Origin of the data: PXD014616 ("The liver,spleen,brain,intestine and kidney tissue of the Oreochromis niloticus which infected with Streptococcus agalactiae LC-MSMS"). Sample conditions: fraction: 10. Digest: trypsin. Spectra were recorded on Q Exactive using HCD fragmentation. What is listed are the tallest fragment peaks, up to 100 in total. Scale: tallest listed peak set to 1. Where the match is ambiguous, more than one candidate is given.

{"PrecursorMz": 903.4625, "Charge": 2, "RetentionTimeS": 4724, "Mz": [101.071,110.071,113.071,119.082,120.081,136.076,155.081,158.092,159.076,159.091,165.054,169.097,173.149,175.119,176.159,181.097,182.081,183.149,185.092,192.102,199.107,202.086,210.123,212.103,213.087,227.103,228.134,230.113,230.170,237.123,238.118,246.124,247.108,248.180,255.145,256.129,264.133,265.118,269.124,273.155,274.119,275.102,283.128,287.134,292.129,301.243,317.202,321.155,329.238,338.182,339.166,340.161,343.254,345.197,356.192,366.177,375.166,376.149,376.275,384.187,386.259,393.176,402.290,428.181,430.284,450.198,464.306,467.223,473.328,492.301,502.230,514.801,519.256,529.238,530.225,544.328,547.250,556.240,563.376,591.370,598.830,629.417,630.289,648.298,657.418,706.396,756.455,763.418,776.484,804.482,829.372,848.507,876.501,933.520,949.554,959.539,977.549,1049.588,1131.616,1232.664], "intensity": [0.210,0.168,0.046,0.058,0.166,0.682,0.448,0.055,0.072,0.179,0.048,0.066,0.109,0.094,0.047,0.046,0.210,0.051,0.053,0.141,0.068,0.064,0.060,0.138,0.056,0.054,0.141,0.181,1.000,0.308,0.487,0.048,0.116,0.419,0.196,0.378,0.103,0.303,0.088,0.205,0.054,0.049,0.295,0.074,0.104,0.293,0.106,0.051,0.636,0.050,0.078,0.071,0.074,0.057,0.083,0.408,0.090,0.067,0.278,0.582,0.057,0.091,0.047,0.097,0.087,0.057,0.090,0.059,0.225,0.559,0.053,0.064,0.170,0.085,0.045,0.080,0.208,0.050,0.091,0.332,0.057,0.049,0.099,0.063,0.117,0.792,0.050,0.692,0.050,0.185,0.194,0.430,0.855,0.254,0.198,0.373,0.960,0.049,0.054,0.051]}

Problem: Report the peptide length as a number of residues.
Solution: Number of residues: 14.

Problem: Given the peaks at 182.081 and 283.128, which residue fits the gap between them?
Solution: Gap: 101.047 | Match: threonine (T) | Residue mass: 101.048

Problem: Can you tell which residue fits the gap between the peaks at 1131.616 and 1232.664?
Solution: The separation is 101.048, consistent with threonine (T) at residue mass 101.048.

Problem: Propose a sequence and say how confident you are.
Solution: (tmt)-VYVDGLTPGTQYTY [99%]

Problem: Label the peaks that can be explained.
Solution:
immonium Q	101.071
immonium Y	136.076
internal-PG	155.081
internal-GT	159.076
internal-TP-H2O	181.097
y1	182.081
internal-TP	199.107
internal-TQ-H2O	212.103
internal-TQ	230.113
tag ion	230.170
internal-TPG-H2O	238.118
internal-TPG	256.129
internal-QY-CO	264.133
y2-H2O	265.118
internal-GTQ-H2O	269.124
y2	283.128
internal-GTQ	287.134
internal-QY	292.129
a1	301.243
b1	329.238
internal-TQY-H2O	375.166
internal-PGTQ	384.187
internal-TQY	393.176
y3-H2O	428.181
internal-GTQY	450.198
a2	464.306
b2	492.301
internal-PGTQY	547.250
y4-H2O	556.240
a3	563.376
b3	591.370
internal-PGTQYT	648.298
b4	706.396
b5	763.418
y7	829.372
a6	848.507
b6	876.501
a7	949.554
b7-H2O	959.539
b7	977.549
b9	1131.616
b10	1232.664

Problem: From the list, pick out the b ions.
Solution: b1, b2, b3, b4, b5, b6, b7, b9 and b10.

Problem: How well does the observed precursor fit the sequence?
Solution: The deviation from the calculated m/z of 903.4616 is +1.0 ppm.

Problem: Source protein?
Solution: Fibronectin (FN1, I3J5Q9), residues 1096 to 1109.

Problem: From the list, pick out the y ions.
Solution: y1, y2 and y7.